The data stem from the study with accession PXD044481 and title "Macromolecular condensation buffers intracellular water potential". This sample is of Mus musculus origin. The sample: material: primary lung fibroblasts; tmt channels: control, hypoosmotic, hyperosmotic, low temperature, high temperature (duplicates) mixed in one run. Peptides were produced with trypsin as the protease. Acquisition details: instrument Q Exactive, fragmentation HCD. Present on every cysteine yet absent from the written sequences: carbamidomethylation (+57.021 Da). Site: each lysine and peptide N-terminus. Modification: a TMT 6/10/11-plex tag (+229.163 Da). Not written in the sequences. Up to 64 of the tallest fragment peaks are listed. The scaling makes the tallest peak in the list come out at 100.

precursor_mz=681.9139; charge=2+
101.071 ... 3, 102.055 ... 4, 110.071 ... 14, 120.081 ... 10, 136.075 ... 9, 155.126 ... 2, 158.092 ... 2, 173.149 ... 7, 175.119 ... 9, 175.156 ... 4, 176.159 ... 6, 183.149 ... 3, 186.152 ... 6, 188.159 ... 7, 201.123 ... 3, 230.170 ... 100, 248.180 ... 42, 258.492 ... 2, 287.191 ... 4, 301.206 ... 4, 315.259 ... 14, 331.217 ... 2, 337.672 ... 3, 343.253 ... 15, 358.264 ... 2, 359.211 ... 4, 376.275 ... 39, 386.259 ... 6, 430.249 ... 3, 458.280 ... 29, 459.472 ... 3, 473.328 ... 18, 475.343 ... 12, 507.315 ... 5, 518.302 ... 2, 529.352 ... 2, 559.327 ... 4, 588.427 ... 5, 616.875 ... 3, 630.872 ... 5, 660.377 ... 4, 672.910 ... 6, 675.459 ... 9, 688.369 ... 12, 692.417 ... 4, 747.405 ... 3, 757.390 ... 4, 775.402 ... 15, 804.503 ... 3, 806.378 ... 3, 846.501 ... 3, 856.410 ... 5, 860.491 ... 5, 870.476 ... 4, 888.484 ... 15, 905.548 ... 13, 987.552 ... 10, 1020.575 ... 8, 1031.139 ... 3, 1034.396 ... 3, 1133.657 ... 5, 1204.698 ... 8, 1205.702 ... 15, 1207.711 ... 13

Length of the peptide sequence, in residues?
It contains 8 residues.

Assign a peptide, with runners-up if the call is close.
LDTESLVK
Certainty: 99%

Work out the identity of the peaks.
{"102.055": "immonium E", "230.170": "tag ion", "315.259": "a1", "343.253": "b1", "358.264": "y1-H2O", "376.275": "y1", "458.280": "b2", "475.343": "y2", "559.327": "b3", "588.427": "y3", "660.377": "a4", "672.910": "precursor-H2O(2+)", "675.459": "y4", "688.369": "b4", "747.405": "a5", "757.390": "b5-H2O", "775.402": "b5", "804.503": "y5", "860.491": "a6", "870.476": "b6-H2O", "888.484": "b6", "905.548": "y6", "987.552": "b7", "1020.575": "y7"}